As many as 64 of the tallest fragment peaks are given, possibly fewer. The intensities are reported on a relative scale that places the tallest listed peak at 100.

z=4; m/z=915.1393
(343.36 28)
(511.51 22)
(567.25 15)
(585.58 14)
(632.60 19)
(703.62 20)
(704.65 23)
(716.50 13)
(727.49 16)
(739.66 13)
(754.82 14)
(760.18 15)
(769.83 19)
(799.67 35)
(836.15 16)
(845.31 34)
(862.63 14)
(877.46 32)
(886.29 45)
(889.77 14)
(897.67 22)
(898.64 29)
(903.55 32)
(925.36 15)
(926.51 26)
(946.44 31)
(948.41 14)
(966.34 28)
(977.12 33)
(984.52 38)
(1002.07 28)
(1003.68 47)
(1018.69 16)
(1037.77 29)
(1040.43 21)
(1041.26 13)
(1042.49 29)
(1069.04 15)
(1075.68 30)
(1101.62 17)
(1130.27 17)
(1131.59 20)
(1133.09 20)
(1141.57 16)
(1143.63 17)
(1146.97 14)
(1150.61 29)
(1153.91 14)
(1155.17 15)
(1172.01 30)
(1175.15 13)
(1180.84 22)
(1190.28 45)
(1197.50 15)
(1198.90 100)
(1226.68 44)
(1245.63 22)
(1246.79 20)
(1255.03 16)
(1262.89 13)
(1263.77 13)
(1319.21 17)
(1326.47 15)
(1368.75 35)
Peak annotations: no ion series assigned
Proposed peptide: no confident match

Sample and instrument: Derived from Homo sapiens. The protease here was trypsin. Tandem mass spectra were obtained on LTQ Orbitrap Velos by means of CID fragmentation. Fragment masses are of low resolution, good to about 0.5 m/z.